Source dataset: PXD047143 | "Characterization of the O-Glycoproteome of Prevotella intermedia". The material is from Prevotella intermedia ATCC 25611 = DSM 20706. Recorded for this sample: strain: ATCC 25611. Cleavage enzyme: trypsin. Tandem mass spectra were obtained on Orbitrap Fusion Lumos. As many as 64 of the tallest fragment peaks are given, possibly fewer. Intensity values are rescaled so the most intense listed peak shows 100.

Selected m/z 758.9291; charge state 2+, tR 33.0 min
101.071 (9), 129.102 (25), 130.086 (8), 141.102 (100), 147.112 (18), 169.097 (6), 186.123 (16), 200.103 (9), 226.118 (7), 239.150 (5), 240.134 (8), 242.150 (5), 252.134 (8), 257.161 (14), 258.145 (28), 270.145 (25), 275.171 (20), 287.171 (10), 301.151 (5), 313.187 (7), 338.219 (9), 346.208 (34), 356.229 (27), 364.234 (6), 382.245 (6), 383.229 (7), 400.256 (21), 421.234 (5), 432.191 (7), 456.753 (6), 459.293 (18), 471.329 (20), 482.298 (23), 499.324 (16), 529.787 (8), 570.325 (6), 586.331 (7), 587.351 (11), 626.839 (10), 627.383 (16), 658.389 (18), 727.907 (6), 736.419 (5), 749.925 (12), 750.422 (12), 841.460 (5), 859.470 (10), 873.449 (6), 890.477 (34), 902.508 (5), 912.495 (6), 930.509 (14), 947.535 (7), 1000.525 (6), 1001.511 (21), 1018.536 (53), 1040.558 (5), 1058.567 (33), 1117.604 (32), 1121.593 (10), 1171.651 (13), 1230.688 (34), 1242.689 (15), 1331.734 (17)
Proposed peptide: [+57.0215]-KTLVQMTAQLAQK (0.75); else K[+57.0215]TLVQMTAQLAQK (0.15)
Annotated peaks (best match):
- imm(Q), 101.071
- y1-H2O, 129.102
- y1-NH3, 130.086
- y1, 147.112
- b1, 186.123
- int. AQ, 200.103
- int. QL, 242.150
- y2-H2O, 257.161
- y2-NH3, 258.145
- b2-NH3, 270.145
- y2, 275.171
- b2, 287.171
- int. TAQ, 301.151
- int. AQL, 313.187
- y3, 346.208
- b3-H2O, 382.245
- b3-NH3, 383.229
- b3, 400.256
- b7-H2O++, 421.234
- int. QMTA, 432.191
- b8-H2O++, 456.753
- y4, 459.293
- a4, 471.329
- b4-NH3, 482.298
- b4, 499.324
- b9++, 529.787
- y5-NH3, 570.325
- b10++, 586.331
- y5, 587.351
- b5, 627.383
- y6, 658.389
- precursor-H2O++, 749.925
- precursor-NH3++, 750.422
- b7-H2O, 841.460
- b7, 859.470
- y8-NH3, 873.449
- y8, 890.477
- a8, 902.508
- b8-H2O, 912.495
- b8, 930.509
- y9-H2O, 1000.525
- y9-NH3, 1001.511
- y9, 1018.536
- b9-H2O, 1040.558
- b9, 1058.567
- y10, 1117.604
- b10, 1171.651
- y11, 1230.688
- b11, 1242.689
- y12, 1331.734